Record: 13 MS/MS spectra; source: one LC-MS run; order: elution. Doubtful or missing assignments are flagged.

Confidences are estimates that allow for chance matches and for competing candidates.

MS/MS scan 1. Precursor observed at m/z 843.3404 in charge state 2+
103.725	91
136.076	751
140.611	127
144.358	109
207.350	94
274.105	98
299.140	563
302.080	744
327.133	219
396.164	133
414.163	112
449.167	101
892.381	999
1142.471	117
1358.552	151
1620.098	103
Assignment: YYSESYPQGC(+57.02)SDTK at M+1 - 0.85
Elemental formula: C72H101N17O28S; Explained intensity: 65%; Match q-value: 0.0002; Neutral mass: 1684.666 Da (M+1 peak); Order not shown by the fragments: S5-Y6, P7-K14
Fragment annotation: {"y8": 892.381, "y10": 1142.471, "y12": 1358.552, "b2": 327.133, "b3": 414.163, "a2": 299.140, "imm. Y": 136.076}

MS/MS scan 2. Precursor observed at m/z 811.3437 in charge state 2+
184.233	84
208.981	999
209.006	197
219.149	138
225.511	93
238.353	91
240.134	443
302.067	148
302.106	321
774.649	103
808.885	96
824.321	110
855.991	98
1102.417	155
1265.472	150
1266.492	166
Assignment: GTVVYYDGQM(+15.99)N(+0.98)DSR - 0.45; GTVVYYDGQ(+0.98)M(+15.99)NDSR - 0.15
Neutral mass: 1620.673 Da
Fragment annotation (best match): {"y7": 824.321, "y9": 1102.417, "y10": 1265.472, "b3-H2O": 240.134}

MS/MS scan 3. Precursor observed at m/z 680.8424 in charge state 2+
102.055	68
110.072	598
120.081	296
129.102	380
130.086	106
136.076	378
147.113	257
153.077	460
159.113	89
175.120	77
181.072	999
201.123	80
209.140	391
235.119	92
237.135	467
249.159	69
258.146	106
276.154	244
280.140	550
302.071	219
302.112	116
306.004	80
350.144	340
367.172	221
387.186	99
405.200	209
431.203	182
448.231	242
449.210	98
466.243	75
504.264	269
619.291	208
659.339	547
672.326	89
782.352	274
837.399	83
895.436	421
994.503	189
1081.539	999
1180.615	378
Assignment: (+43.01)-HVSVLYDVEEK - 0.90
Elemental formula: C60H93N15O21; Explained intensity: 71%; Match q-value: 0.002; Neutral mass: 1359.670 Da; Order not shown by the fragments: none
Fragment annotation: {"y1": 147.113, "y2": 276.154, "y3": 405.200, "y4": 504.264, "y5": 619.291, "y6": 782.352, "y7": 895.436, "y7²⁺": 448.231, "y8": 994.503, "y9": 1081.539, "y10": 1180.615, "b1": 181.072, "b2": 280.140, "b3": 367.172, "b4": 466.243, "y1-H2O": 129.102, "y1-NH3": 130.086, "y2-H2O": 258.146, "y3-H2O": 387.186, "a1": 153.077, "precursor-NH3²⁺": 672.326, "imm. E": 102.055, "imm. H": 110.072, "imm. Y": 136.076}

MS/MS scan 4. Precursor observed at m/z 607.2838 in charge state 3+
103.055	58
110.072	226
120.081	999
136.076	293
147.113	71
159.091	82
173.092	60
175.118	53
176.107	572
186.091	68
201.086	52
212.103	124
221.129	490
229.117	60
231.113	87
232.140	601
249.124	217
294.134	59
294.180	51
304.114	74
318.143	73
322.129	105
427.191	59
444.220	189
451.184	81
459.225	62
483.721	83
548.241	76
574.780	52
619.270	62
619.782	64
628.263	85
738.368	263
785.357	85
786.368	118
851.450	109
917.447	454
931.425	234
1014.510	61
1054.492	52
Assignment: FTSDIW(+15.99)HPNVYPDGR - 0.70
Neutral mass: 1818.830 Da
Fragment annotation: {"y1": 175.118, "y2": 232.140, "y4": 444.220, "y8": 917.447, "y8²⁺": 459.225, "y9": 1054.492, "y13²⁺": 786.368, "b2": 249.124, "b4": 451.184, "y4-NH3": 427.191, "y10-H2O²⁺": 619.782, "b2-H2O": 231.113, "b3-H2O": 318.143, "a2": 221.129, "int(PN)": 212.103, "int(DI)": 229.117, "int(TSD)": 304.114, "imm. H": 110.072, "imm. F": 120.081, "imm. Y": 136.076, "imm. W": 159.091}

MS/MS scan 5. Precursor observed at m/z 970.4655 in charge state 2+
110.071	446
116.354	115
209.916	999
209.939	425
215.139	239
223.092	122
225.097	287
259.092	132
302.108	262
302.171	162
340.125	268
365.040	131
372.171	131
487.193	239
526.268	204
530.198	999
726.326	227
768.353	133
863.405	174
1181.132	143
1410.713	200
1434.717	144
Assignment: no confident match
Neutral mass: 1938.916 Da

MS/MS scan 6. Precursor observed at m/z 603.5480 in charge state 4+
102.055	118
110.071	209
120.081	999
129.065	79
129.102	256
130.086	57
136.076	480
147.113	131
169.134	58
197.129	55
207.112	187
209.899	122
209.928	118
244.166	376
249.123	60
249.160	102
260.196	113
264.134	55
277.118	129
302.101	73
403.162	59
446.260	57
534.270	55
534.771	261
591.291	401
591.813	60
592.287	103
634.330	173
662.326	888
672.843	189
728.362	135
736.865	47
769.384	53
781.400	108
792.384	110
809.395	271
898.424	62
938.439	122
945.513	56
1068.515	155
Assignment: RDVYGAFEQYLGLEHADTTPK at M+1 - 0.99
Elemental formula: C108H160N28O35; Explained intensity: 84%; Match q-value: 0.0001; Neutral mass: 2410.163 Da (M+1 peak); Order not shown by the fragments: R1-Y4, Y10-L11, G12-L13, H15-D17
Fragment annotation: {"y1": 147.113, "y2": 244.166, "y4": 446.260, "y7": 769.384, "y8": 898.424, "y10": 1068.515, "y10²⁺": 534.771, "y12²⁺": 672.843, "y13²⁺": 736.865, "b4": 534.270, "b5": 591.291, "b6": 662.326, "b7": 809.395, "b8": 938.439, "y1-H2O": 129.102, "y1-NH3": 130.086, "y13-NH3²⁺": 728.362, "y14-H2O²⁺": 792.384, "a6": 634.330, "a7": 781.400, "int(GA)": 129.065, "int(FE-CO)": 249.123, "int(FE)": 277.118, "imm. E": 102.055, "imm. H": 110.071, "imm. F": 120.081, "imm. Y": 136.076}

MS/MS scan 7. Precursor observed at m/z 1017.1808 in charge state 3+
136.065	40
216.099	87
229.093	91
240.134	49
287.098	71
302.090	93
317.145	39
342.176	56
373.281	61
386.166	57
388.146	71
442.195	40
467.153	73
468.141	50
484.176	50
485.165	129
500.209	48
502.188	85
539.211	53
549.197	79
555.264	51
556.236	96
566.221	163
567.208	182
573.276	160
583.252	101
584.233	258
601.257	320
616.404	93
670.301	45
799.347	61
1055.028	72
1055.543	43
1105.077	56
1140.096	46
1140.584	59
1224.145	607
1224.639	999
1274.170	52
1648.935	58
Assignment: TNGDNVPAAVTDDEPSHAADDLLISGVLIK at M+2 - 0.90
Elemental formula: C130H211N35O49; Explained intensity: 66%; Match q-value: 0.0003; Neutral mass: 3048.521 Da (M+2 peak); Order not shown by the fragments: T1-N2, G3-D4, P7-A8, A9-V10, T11-E14, P15-I24, S25-V27, L28-K30
Fragment annotation: {"y3": 373.281, "y6": 616.404, "y16": 1648.935, "y20²⁺": 1055.028, "y22²⁺": 1140.096, "y24²⁺": 1224.145, "b2": 216.099, "b4": 388.146, "b5": 502.188, "b6": 601.257, "b5-H2O": 484.176, "b5-NH3": 485.165, "b6-H2O": 583.252, "b6-NH3": 584.233, "int(PAA)": 240.134, "int(NGD)": 287.098, "int(GDNV)": 386.166, "y24²⁺ isotope": 1224.639}

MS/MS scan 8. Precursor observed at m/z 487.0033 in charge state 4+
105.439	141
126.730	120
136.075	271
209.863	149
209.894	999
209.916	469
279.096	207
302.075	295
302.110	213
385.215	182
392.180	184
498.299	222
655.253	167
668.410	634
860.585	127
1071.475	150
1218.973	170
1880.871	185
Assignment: ETHM(+15.99)TGIYDLVAVLTHK at M+1 - 0.60
Neutral mass: 1943.984 Da (M+1 peak)
Fragment annotation: {"y3": 385.215, "y4": 498.299, "y6": 668.410, "b6-H2O": 655.253, "int(IYD)": 392.180, "imm. Y": 136.075}

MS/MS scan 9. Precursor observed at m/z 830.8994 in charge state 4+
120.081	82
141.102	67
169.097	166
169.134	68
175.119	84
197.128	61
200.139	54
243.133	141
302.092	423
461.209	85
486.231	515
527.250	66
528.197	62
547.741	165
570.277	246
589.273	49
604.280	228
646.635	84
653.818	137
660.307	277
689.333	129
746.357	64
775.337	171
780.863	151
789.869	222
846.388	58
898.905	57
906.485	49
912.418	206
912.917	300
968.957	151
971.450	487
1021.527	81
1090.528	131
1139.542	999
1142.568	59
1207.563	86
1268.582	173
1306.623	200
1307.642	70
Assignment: MLHISHMEDLVANSMNILEPAPVDAQGNDR at M+3 - 0.98
Elemental formula: C139H225N41O47S3; Explained intensity: 82%; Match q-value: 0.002; Neutral mass: 3319.568 Da (M+3 peak); Order not shown by the fragments: M1-D9, M15-N16, P20-A21, P22-V23, G27-D29
Fragment annotation: {"y1": 175.119, "y4": 461.209, "y5": 589.273, "y6": 660.307, "y7": 775.337, "y9": 971.450, "y9²⁺": 486.231, "y11": 1139.542, "y11²⁺": 570.277, "y12": 1268.582, "b9²⁺": 547.741, "b10": 1207.563, "b10²⁺": 604.280, "b11": 1306.623, "b11²⁺": 653.818, "b12²⁺": 689.333, "b13²⁺": 746.357, "b14²⁺": 789.869, "b16²⁺": 912.418, "b17²⁺": 968.957, "b14-H2O²⁺": 780.863, "b15-H2O²⁺": 846.388, "int(PA-CO)": 141.102, "int(PA)": 169.097, "int(PV-CO)": 169.134, "int(PV)": 197.128, "int(LE)": 243.133, "b16²⁺ isotope": 912.917}

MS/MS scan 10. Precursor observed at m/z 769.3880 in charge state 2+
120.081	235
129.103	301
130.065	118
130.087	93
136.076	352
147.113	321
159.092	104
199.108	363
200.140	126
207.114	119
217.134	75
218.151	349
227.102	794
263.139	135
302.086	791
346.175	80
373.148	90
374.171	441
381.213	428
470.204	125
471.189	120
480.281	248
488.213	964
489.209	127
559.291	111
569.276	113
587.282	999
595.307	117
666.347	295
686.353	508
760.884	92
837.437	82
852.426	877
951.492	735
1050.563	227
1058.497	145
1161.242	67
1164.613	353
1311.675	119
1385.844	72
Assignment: LMENVVDM(+15.99)LKMAK - 0.55; LMENVVDMLKM(+15.99)AK - 0.40
Neutral mass: 1536.761 Da
Fragment annotation (best match): {"y1": 147.113, "y2": 218.151, "y7": 852.426, "y8": 951.492, "y9": 1050.563, "y10": 1164.613, "b3": 374.171, "b4": 488.213, "b5": 587.282, "b6": 686.353, "b10²⁺": 595.307, "y1-H2O": 129.103, "y1-NH3": 130.087, "y2-H2O": 200.140, "b4-H2O": 470.204, "b4-NH3": 471.189, "b5-H2O": 569.276, "a2": 217.134, "a3": 346.175, "a5": 559.291, "precursor-NH3²⁺": 760.884}

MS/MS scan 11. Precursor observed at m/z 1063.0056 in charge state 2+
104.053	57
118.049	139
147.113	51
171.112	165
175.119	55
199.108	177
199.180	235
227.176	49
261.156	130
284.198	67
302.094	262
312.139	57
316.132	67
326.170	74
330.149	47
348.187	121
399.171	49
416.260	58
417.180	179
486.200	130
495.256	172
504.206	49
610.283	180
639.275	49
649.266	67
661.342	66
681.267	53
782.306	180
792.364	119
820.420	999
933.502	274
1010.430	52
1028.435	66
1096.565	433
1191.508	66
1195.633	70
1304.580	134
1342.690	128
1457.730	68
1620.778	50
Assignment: TPMSSYDFVYLPIDFSNK at M+1 - 0.99
Elemental formula: C99H142N20O30S; Explained intensity: 79%; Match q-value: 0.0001; Neutral mass: 2123.997 Da (M+1 peak); Order not shown by the fragments: T1-P2, P12-I13
Fragment annotation: {"y1": 147.113, "y2": 261.156, "y3": 348.187, "y4": 495.256, "y5": 610.283, "y7": 820.420, "y8": 933.502, "y9": 1096.565, "y10": 1195.633, "y11": 1342.690, "y12": 1457.730, "y13": 1620.778, "b2": 199.108, "b3": 330.149, "b4": 417.180, "b5": 504.206, "b7": 782.306, "b9": 1028.435, "b10": 1191.508, "b11": 1304.580, "b3-H2O": 312.139, "b4-H2O": 399.171, "b5-H2O": 486.200, "b6-H2O": 649.266, "b9-H2O": 1010.430, "a2": 171.112, "int(PMS)": 316.132, "int(PID)": 326.170, "imm. M": 104.053}

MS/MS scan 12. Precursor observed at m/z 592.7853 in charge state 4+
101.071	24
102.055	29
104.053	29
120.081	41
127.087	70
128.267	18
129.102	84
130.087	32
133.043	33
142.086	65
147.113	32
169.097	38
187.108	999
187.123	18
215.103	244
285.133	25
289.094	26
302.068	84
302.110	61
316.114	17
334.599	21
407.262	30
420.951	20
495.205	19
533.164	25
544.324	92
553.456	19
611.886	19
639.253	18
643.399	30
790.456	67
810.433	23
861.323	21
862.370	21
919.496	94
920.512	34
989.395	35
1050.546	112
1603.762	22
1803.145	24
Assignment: DVAGC(+57.02)DEAKQEIMEFVHFLK at M+2 - 0.90
Elemental formula: C104H160N26O33S2; Explained intensity: 77%; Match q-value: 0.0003; Neutral mass: 2367.112 Da (M+2 peak); Order not shown by the fragments: D1-V2, A3-E7, A8-I12, F18-L19
Fragment annotation: {"y1": 147.113, "y3": 407.262, "y4": 544.324, "y5": 643.399, "y6": 790.456, "y7": 919.496, "y8": 1050.546, "y13²⁺": 810.433, "b2": 215.103, "b15²⁺": 862.370, "y1-H2O": 129.102, "y1-NH3": 130.087, "a2": 187.108, "int(HF)": 285.133, "int(AGC(+57.02))": 289.094, "int(DEA)": 316.114, "imm. Q": 101.071, "imm. E": 102.055, "imm. M": 104.053, "imm. F": 120.081, "imm. C(cam)": 133.043}

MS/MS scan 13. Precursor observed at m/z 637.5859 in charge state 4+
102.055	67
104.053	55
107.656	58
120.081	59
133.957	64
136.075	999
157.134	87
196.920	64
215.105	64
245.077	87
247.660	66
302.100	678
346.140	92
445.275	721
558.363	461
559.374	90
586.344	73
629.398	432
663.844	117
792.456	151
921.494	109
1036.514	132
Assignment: KKGYEVLYMVDAIDEYAIGQLK at M+1 - 0.90
Elemental formula: C117H184N26O35S; Explained intensity: 72%; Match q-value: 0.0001; Neutral mass: 2546.314 Da (M+1 peak); Order not shown by the fragments: K1-D11, A12-I13, G19-K22
Fragment annotation: {"y4": 445.275, "y5": 558.363, "y6": 629.398, "y7": 792.456, "y8": 921.494, "y9": 1036.514, "b11²⁺": 663.844, "int(DE)": 245.077, "int(MVD)": 346.140, "imm. E": 102.055, "imm. M": 104.053, "imm. Y": 136.075}

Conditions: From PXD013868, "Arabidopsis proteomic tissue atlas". Species of origin: Arabidopsis thaliana. Experimental condition: strain: Columbia-0; genotype: wild type. The proteins had been digested by trypsin. Spectra from Q Exactive HF, fragmentation method HCD.